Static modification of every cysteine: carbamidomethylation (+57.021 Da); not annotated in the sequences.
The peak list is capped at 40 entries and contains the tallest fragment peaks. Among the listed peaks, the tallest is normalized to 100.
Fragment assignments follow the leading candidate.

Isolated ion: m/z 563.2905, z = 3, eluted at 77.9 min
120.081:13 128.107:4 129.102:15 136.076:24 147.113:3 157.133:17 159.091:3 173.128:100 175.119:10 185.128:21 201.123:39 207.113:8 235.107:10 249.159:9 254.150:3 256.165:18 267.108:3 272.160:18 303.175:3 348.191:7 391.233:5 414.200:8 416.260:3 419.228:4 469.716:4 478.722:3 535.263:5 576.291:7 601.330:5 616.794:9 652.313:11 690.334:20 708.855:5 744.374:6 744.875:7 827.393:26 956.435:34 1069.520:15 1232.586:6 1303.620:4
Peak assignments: 175.119 -> y1, 303.175 -> y2, 416.260 -> y3, 576.291 -> y4, 690.334 -> y5, 827.393 -> y6, 414.200 -> y6(2+), 956.435 -> y7, 478.722 -> y7(2+), 1069.520 -> y8, 535.263 -> y8(2+), 1232.586 -> y9, 616.794 -> y9(2+), 1303.620 -> y10, 652.313 -> y10(2+), 708.855 -> y11(2+), 744.374 -> y12(2+), 201.123 -> b2, 272.160 -> b3, 469.716 -> y7-H2O(2+), 254.150 -> b3-H2O, 601.330 -> b6-H2O, 173.128 -> a2, 157.133 -> internal-LA-CO, 185.128 -> internal-LA, 207.113 -> internal-AY-CO, 235.107 -> internal-AY, 256.165 -> internal-ALA, 267.108 -> internal-EH, 348.191 -> internal-LAY, 419.228 -> internal-ALAY, 136.076 -> imm Y, 744.875 -> y12(2+) iso1
Likeliest peptide: SLALAYIEHNCLQR
Probability: 99%
Alternative assignments: nothing close
Modified residues: only the fixed ones; Chemical formula: C73H118N22O22S; Precursor error: -0.9 ppm; Matched intensity: 90%; Bond coverage: 12 of 13

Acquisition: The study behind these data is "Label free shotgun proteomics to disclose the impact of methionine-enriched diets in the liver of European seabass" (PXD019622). The biological material was derived from Dicentrarchus labrax. Experimental condition: material: liver; time: 85 days of feeding. Protease: trypsin. Tandem mass spectra were obtained on Q Exactive.